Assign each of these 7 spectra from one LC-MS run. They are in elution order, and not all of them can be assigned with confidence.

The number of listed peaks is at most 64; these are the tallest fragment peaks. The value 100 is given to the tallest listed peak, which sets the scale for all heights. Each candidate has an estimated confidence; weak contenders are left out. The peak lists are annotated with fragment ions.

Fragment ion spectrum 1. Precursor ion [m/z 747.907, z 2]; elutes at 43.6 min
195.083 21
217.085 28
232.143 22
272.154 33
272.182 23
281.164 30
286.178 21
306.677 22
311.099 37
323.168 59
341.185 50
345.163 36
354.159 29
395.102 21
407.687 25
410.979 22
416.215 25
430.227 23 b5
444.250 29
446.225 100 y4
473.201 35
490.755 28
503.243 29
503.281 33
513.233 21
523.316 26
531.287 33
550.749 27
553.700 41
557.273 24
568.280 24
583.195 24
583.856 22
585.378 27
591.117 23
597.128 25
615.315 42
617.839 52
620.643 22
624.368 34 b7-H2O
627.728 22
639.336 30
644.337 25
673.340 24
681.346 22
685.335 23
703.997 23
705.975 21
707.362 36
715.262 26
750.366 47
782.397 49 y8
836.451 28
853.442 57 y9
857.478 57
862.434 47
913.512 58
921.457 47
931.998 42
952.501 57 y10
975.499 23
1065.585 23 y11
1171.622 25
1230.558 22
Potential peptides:
1. AVSTALVAPAPAPDSK (90%)
Theoretical neutral mass: 1493.8090 Da; Neutral mass: 1493.799 Da

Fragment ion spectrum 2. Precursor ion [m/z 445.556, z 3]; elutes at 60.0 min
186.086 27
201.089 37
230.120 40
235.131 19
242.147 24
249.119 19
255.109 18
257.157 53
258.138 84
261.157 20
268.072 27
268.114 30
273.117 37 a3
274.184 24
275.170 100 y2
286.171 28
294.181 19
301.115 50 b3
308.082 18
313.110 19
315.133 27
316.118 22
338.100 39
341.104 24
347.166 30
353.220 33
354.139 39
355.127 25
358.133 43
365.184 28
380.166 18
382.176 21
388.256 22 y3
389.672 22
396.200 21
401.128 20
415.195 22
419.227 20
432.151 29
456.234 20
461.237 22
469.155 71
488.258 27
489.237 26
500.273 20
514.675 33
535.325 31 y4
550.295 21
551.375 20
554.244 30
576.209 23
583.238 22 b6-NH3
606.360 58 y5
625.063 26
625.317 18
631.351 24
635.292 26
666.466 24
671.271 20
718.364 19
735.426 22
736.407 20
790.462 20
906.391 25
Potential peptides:
1. DGQEGIEAFIQK (90%)
Theoretical neutral mass: 1333.6514 Da; Neutral mass: 1333.646 Da

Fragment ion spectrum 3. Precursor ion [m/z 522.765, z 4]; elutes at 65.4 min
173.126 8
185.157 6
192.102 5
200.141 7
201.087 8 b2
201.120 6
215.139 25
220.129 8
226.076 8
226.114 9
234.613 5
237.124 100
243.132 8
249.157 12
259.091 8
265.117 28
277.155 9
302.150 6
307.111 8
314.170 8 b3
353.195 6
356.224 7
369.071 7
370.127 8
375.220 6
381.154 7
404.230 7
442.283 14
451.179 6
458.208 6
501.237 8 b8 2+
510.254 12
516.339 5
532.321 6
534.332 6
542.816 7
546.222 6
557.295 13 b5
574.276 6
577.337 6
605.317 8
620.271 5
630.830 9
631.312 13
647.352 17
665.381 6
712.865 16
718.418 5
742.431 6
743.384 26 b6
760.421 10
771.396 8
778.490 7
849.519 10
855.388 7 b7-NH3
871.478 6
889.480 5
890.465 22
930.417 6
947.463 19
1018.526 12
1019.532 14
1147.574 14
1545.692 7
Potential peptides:
1. EALSRWEEKTGQKPSDAR (90%)
Theoretical neutral mass: 2087.0396 Da; Neutral mass: 2087.031 Da

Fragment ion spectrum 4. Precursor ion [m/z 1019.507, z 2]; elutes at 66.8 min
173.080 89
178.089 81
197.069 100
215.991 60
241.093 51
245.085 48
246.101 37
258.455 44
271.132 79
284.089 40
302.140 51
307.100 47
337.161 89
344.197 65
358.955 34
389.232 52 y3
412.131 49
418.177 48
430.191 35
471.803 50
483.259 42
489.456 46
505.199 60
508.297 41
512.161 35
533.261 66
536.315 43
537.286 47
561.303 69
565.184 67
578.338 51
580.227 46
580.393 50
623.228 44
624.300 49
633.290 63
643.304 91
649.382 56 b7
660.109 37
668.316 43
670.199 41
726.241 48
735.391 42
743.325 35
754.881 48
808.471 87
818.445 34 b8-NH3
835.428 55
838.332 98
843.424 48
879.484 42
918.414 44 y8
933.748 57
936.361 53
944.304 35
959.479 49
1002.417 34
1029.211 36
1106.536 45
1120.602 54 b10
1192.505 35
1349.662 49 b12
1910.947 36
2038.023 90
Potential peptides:
1. RGPGPALWWVNDQGDEIK (60%)
Neutral mass: 2036.999 Da

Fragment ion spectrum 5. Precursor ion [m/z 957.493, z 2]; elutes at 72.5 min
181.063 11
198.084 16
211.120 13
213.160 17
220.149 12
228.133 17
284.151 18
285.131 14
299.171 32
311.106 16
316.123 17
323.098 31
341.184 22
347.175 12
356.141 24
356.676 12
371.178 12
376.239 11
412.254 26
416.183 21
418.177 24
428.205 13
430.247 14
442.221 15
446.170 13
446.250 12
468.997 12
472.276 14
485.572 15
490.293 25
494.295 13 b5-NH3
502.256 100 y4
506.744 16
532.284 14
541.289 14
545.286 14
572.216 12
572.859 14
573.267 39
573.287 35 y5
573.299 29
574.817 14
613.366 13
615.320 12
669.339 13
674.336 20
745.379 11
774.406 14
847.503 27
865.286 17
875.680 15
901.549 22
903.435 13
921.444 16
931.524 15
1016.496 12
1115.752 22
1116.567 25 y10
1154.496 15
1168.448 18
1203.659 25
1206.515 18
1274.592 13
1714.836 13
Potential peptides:
1. VAVQLEASPDFLAAPEEK (60%)
Neutral mass: 1912.971 Da

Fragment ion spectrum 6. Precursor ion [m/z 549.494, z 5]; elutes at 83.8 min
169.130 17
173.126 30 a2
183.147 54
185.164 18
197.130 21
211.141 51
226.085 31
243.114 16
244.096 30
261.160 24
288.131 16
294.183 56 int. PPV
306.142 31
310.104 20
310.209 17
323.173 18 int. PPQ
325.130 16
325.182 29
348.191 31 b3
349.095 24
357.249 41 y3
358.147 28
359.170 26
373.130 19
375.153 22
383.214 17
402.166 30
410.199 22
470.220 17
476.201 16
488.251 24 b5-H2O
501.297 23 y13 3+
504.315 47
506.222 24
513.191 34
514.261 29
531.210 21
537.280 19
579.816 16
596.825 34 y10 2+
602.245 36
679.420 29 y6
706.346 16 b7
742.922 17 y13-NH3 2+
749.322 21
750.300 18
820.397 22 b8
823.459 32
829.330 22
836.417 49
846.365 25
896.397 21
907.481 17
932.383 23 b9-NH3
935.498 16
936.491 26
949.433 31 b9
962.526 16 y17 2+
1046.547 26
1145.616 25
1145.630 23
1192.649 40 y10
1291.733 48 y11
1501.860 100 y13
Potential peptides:
1. SLFASAENEPPVPLVGNWRPPQPIK (90%)
Theoretical neutral mass: 2742.4493 Da; Neutral mass: 2742.434 Da

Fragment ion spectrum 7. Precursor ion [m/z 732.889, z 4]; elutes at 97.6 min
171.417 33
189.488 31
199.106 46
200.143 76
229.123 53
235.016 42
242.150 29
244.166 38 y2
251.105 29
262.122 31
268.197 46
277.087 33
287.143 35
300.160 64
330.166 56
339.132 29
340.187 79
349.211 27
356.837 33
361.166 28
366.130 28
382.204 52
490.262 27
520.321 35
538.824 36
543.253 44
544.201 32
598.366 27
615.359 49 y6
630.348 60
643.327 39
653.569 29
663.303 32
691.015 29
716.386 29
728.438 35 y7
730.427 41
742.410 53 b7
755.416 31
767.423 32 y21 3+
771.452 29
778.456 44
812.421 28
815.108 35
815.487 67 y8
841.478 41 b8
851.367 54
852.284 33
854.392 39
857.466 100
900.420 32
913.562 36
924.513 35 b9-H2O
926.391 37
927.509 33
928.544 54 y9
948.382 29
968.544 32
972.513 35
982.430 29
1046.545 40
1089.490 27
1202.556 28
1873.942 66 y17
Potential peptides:
1. VVFGPELVTLDPEEQFTVLSLSAGRPK (90%)
Theoretical neutral mass: 2927.5644 Da; Neutral mass: 2927.527 Da

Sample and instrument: Sample from Rattus norvegicus. The study asks how donor age affects liver graft quality during normothermic ex vivo machine perfusion. Livers from 3- and 12-month-old rats were either perfused for 6 hours at 37 °C or kept in static cold storage as reference (6 per group). Liver tissue and bile after perfusion were analysed by label-free proteomics. Sample details: strain: Sprague-Dawley; material: liver tissue. Enzymatic digestion was performed using trypsin. Acquisition was done on impact II.